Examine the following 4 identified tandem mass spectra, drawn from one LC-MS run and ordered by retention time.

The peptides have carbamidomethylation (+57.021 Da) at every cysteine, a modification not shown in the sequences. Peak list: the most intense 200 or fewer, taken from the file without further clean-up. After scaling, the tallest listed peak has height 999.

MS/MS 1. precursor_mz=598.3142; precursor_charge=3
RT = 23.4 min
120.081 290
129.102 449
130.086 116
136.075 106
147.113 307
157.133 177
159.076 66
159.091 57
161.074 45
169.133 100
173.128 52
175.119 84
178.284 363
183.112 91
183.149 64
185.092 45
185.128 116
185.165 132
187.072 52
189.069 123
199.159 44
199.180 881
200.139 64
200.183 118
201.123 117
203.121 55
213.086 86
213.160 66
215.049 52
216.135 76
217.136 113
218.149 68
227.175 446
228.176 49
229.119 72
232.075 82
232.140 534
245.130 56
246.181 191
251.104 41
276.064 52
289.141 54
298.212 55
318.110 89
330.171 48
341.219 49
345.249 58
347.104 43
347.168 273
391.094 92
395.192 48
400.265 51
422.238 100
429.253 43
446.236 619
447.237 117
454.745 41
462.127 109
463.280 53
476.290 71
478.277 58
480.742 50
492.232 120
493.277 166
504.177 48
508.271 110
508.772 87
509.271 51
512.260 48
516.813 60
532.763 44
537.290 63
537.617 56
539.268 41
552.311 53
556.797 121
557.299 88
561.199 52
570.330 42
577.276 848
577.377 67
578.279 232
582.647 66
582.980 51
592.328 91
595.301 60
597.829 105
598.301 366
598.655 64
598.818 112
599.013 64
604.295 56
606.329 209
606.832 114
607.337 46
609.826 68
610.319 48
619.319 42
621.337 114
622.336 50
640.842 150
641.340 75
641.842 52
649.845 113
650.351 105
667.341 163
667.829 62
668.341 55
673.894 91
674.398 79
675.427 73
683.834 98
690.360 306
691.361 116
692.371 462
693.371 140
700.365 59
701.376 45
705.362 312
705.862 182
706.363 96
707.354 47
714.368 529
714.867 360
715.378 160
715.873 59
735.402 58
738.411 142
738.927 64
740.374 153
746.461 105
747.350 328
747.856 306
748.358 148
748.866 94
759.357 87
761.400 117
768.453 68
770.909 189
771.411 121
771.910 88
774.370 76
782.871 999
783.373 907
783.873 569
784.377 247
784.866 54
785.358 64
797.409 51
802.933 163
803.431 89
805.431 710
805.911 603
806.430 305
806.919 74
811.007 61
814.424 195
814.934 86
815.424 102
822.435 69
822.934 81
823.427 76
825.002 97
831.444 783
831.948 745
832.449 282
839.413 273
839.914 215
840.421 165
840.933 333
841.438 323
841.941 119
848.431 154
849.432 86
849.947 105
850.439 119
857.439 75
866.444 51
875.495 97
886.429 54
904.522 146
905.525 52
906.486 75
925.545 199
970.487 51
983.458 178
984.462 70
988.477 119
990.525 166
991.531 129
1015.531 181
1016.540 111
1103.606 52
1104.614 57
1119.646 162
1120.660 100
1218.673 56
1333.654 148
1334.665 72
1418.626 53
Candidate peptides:
  MGEENISKVIAQAGFAK (very high)
Annotation:
| m/z | ion |
|---|---|
| 120.08 | Imm-F |
| 129.10 | y1-H2O |
| 130.09 | y1-NH3 |
| 147.11 | y1 |
| 161.07 | a2 |
| 183.11 | y3^2 |
| 189.07 | b2 |
| 200.14 | y2-H2O |
| 201.12 | y2-NH3 |
| 218.15 | y2 |
| 318.11 | b3 |
| 422.24 | y4 |
| 493.28 | y5 |
| 516.81 | y10^2 |
| 561.20 | b5 |
| 621.34 | y6 |
| 622.34 | y6 13C |
| 673.89 | y13^2 |
| 674.40 | y13^2 13C |
| 692.37 | y7 |
| 693.37 | y7 13C |
| 738.41 | y14^2 |
| 802.93 | y15^2 |
| 803.43 | y15^2 13C |
| 822.44 | y16-H2O^2 |
| 822.93 | y16-NH3^2 |
| 831.44 | y16^2 |
| 831.95 | y16^2 13C |
| 832.45 | y16^2 13C2 |
| 904.52 | y9 |
| 905.53 | y9 13C |
| 988.48 | b9 |
| 1119.65 | y11 |
Probable second peptide in the scan: VLQHSLAHEPVSELSALMVDGR (4+), giving y1 175.12, b2 213.16, y2 232.14, b3 341.22, y3 347.17, y4 446.24, b4 478.28, y5 577.28, y6 690.36, y7 761.40, y8 848.43, b9 1015.53

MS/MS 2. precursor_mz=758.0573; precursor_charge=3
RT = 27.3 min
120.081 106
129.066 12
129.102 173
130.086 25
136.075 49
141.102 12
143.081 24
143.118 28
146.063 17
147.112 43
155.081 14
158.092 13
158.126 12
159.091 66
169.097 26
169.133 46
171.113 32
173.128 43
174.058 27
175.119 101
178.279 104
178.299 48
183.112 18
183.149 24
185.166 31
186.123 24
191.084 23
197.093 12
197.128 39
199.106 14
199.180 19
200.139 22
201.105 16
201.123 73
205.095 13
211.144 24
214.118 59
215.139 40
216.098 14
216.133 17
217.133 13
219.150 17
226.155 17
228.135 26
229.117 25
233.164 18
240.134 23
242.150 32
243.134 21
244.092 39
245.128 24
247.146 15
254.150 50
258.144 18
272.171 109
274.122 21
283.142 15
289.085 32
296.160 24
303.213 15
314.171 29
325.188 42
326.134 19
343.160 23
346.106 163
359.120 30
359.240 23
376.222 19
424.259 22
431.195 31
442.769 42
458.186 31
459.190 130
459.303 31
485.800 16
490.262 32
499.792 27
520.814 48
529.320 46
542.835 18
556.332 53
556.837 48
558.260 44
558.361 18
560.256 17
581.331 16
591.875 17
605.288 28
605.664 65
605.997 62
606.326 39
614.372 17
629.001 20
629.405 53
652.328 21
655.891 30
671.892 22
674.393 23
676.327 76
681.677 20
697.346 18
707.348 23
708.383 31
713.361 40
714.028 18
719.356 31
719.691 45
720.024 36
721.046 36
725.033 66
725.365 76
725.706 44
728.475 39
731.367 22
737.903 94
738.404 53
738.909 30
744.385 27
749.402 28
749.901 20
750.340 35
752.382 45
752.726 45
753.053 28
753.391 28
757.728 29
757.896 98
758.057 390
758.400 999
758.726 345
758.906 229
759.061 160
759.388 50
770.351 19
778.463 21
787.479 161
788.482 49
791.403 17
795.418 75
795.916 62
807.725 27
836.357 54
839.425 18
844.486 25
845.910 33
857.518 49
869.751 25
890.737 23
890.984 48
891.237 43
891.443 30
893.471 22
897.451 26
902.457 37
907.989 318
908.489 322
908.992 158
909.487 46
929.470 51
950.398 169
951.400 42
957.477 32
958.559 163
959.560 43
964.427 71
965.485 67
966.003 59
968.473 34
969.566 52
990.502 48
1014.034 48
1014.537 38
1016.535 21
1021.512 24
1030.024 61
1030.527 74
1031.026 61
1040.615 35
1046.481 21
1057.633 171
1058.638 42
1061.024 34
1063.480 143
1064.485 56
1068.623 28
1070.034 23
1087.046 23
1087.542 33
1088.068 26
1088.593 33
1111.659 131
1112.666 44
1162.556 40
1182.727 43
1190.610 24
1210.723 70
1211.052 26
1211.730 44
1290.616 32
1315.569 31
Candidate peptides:
  VNEDPKDALLREFQEEIAR (high)
Annotation:
| m/z | ion |
|---|---|
| 120.08 | Imm-F |
| 158.09 | y1-NH3 |
| 175.12 | y1 |
| 186.12 | a2 |
| 197.09 | b2-NH3 |
| 214.12 | b2 |
| 326.13 | b3-NH3 |
| 343.16 | b3 |
| 359.24 | y3 |
| 458.19 | b4 |
| 725.03 | y18^3 |
| 725.37 | y18^3 13C |
| 725.71 | y18^3 13C2 |
| 737.90 | y12^2 |
| 738.40 | y12^2 13C |
| 738.91 | y12^2 13C2 |
| 752.38 | p-NH3^3 |
| 758.06 | p^3 |
| 795.42 | y13^2 |
| 795.92 | y13^2 13C |
| 907.99 | y15^2 |
| 908.49 | y15^2 13C |
| 908.99 | y15^2 13C2 |
| 909.49 | y15^2 13C3 |
| 1030.02 | y17^2 |
| 1030.53 | y17^2 13C |
| 1031.03 | y17^2 13C2 |
| 1087.05 | y18^2 |
| 1087.54 | y18^2 13C |

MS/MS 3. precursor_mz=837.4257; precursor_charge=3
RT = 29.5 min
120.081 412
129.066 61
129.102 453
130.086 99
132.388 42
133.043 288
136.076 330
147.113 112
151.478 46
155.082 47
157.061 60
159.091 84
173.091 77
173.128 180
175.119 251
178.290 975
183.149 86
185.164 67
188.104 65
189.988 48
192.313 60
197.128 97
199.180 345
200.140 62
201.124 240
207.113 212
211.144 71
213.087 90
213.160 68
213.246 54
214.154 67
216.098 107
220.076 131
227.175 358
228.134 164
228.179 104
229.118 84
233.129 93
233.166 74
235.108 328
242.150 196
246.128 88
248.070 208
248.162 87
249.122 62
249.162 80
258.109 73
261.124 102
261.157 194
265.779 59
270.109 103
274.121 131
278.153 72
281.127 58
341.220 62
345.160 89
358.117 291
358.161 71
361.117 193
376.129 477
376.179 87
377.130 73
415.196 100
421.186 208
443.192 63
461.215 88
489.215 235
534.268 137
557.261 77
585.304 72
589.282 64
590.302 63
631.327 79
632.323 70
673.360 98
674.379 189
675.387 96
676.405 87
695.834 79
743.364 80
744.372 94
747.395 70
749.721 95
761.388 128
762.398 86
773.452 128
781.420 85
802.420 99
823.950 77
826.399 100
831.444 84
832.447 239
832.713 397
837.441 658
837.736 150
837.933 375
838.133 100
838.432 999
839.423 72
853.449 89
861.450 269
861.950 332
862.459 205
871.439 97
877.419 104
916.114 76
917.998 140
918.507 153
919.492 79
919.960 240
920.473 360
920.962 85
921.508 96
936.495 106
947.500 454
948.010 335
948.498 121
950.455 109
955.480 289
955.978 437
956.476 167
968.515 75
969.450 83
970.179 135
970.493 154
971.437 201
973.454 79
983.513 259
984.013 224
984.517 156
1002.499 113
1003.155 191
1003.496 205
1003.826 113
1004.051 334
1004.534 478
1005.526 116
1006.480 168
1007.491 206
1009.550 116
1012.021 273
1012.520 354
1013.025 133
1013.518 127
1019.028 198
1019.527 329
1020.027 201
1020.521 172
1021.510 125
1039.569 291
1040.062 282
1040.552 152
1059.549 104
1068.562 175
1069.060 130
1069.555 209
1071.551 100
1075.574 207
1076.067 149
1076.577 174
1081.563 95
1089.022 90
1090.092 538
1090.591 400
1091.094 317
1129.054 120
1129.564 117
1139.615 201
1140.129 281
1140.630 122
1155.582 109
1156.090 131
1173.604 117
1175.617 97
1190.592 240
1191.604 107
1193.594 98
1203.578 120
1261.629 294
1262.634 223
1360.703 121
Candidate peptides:
  AECLAMLGRYPEAQFVASDILR (high)
Annotation:
| m/z | ion |
|---|---|
| 120.08 | Imm-F |
| 133.04 | Imm-C(cam) |
| 136.08 | Imm-Y |
| 173.09 | a2 |
| 175.12 | y1 |
| 361.12 | b3 |
| 673.36 | y12^2 |
| 674.38 | y6 |
| 675.39 | y6 13C |
| 773.45 | y7 |
| 861.45 | y15^2 |
| 861.95 | y15^2 13C |
| 862.46 | y15^2 13C2 |
| 918.00 | y16^2 |
| 918.51 | y16^2 13C |
| 983.51 | y17^2 |
| 984.01 | y17^2 13C |
| 984.52 | y17^2 13C2 |
| 1002.50 | b9 |
| 1019.03 | y18^2 |
| 1019.53 | y18^2 13C |
| 1020.03 | y18^2 13C2 |
| 1020.52 | y18^2 13C3 |
| 1075.57 | y19^2 |
| 1076.07 | y19^2 13C |
| 1076.58 | y19^2 13C2 |
| 1155.58 | y20^2 |
| 1156.09 | y20^2 13C |
Probable second peptide in the scan: CSQLLATETFVAWDKNILCNK (3+), giving y1 147.11, b2 248.07, y2 261.16, b3 376.13, y3 421.19, b4 489.22, y4 534.27, y9 1190.59, y10 1261.63, y11 1360.70

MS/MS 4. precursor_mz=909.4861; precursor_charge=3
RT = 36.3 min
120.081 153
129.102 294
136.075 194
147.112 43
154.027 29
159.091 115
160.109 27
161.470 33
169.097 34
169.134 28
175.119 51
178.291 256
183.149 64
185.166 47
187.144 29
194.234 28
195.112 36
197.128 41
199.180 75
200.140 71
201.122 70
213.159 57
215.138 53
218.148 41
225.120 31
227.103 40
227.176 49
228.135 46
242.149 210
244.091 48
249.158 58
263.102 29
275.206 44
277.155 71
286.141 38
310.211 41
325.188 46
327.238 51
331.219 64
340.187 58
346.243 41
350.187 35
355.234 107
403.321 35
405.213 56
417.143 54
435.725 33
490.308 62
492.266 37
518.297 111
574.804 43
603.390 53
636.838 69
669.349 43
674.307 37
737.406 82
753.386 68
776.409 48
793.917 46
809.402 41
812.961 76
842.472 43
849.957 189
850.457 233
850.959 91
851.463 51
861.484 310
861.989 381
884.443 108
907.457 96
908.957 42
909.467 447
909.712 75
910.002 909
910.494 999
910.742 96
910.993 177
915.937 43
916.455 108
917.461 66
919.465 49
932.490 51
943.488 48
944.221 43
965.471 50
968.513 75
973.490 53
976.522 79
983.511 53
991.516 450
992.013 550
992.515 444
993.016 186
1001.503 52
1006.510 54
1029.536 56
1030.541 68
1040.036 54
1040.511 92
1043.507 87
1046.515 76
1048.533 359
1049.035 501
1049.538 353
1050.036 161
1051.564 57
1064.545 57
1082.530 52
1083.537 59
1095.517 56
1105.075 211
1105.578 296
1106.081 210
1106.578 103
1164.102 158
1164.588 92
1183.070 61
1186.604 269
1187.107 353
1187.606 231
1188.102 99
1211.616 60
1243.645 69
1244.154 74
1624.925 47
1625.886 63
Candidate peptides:
  AGILYINPADLGWNPVVSSWIERR (high)
Annotation:
| m/z | ion |
|---|---|
| 136.08 | Imm-Y |
| 159.09 | Imm-W |
| 175.12 | y1 |
| 242.15 | b3 |
| 286.14 | internal DLG |
| 325.19 | internal INP |
| 327.24 | a4 |
| 331.22 | y2 |
| 355.23 | b4 |
| 518.30 | b5 |
| 842.47 | b8 |
| 849.96 | y14^2 |
| 850.46 | y14^2 13C |
| 850.96 | y14^2 13C2 |
| 851.46 | y14^2 13C3 |
| 907.46 | y15^2 |
| 916.46 | y7-NH3 |
| 917.46 | y7-NH3 13C |
| 991.52 | y17^2 |
| 992.01 | y17^2 13C |
| 992.52 | y17^2 13C2 |
| 993.02 | y17^2 13C3 |
| 1048.53 | y18^2 |
| 1049.04 | y18^2 13C |
| 1049.54 | y18^2 13C2 |
| 1050.04 | y18^2 13C3 |
| 1105.08 | y19^2 |
| 1105.58 | y19^2 13C |
| 1106.08 | y19^2 13C2 |
| 1106.58 | y19^2 13C3 |
| 1186.60 | y20^2 |
| 1187.11 | y20^2 13C |
| 1187.61 | y20^2 13C2 |
| 1188.10 | y20^2 13C3 |

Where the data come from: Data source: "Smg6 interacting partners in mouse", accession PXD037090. Origin (species): Mus musculus. Recorded for this sample: material: chromatoid body from testis; genotype: control (Smg6 floxed, Ngn3-Cre negative); extract: DDX4 immunoprecipitation (chromatoid body isolation). The digest was prepared with trypsin. Run on LTQ Orbitrap Elite, fragmented with HCD.